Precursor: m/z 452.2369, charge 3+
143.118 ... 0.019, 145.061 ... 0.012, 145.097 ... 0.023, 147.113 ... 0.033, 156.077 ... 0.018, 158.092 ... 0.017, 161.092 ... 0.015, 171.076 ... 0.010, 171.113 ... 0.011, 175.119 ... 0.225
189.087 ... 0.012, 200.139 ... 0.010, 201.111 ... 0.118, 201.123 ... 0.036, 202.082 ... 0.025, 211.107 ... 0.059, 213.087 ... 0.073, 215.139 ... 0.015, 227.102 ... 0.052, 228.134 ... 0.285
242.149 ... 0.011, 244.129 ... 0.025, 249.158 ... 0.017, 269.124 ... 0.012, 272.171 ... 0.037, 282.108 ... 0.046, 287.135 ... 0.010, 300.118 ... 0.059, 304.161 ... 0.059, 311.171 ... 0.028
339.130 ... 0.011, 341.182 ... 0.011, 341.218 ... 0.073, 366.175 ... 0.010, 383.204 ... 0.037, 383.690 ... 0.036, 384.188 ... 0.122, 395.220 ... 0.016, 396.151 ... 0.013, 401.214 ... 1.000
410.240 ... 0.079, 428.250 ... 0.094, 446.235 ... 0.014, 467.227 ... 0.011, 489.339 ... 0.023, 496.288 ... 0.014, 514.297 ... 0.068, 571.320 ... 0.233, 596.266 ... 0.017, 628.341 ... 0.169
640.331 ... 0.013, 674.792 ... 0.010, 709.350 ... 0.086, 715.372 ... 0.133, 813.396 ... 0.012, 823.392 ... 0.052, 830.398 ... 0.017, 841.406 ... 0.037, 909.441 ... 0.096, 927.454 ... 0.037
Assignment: VQISPDSGGLPER (99%)
Modified residues: none
Chemical formula: C57H95N17O21
Calculated mass: 1353.6888 Da
Bond coverage: 11 of 12
Observed mass: 1353.689 Da
Annotated peaks: y1 = 175.119, y2 = 304.161, y3 = 401.214, y3 2+ = 201.111, y4 = 514.297, y5 = 571.320, y6 = 628.341, y7 = 715.372, y8 = 830.398, y9 = 927.454, b2 = 228.134, b3 = 341.218, b4 = 428.250, b6 = 640.331, b9 = 841.406, y1-NH3 = 158.092, y2-NH3 = 287.135, y3-H2O = 383.204, y3-NH3 = 384.188, y4-H2O = 496.288, y9-H2O = 909.441, b2-NH3 = 211.107, b4-H2O = 410.240, b7-H2O = 709.350, b9-H2O = 823.392, a2 = 200.139, prec-H2O 3+ = 446.235, internal GL-CO = 143.118, internal SG = 145.061, internal GL = 171.113, internal IS = 201.123, internal SGG = 202.082, internal PD = 213.087, internal PE = 227.102, internal QI = 242.149, internal SPD-H2O = 282.108, internal SPD = 300.118

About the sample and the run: Organism: Mus musculus. The sample: material: RNA pull-down eluate from differentiated neuronal cell lysate; extract: desthiobiotinylated RNA affinity purification. Protein cleavage by trypsin. The experiment used Q Exactive HF as its mass spectrometer. The software merged each recognised isotope cluster into one peak at charge 1.